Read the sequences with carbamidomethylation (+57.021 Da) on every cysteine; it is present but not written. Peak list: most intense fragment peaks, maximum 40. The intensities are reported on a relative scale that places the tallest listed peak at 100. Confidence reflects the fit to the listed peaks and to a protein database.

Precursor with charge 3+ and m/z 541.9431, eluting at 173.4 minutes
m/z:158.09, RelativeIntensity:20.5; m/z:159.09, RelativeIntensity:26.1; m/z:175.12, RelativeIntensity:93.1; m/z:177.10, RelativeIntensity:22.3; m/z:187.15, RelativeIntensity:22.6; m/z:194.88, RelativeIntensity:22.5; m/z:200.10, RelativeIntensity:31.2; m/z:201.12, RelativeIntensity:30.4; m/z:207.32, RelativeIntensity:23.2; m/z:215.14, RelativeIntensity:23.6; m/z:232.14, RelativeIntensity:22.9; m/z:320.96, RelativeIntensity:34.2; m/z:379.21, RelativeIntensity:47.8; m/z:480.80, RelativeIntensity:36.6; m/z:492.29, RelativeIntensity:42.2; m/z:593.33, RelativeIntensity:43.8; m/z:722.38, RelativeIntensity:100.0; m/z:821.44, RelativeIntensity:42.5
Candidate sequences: {"AQAAEQGFVETLFGR": "99%"}
Modifications: none
Calculated monoisotopic mass: 1622.8053 Da
Cleavages seen: 8 of 14
Protein's organism: Pseudomonas aeruginosa
Order not shown by the fragments: A1-Q2, A3-F8
What each peak is: y1 at 175.12; y2 at 232.14; y3 at 379.21; y4 at 492.29; y5 at 593.33; y6 at 722.38; y7 at 821.44; b2 at 200.10; y1-NH3 at 158.09; internal TL at 215.14

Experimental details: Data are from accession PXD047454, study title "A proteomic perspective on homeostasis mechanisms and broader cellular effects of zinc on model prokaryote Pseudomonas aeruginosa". The analysed material came from Pseudomonas aeruginosa PAO1. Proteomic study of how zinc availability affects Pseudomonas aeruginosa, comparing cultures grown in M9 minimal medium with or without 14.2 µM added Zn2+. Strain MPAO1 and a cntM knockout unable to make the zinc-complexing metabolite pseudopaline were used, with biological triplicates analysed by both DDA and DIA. Sample details: material: cells; medium: M9 minimal medium; time: 16 h (mid-log phase). The peptides come from proteins digested with trypsin. The peptides were measured on Q Exactive.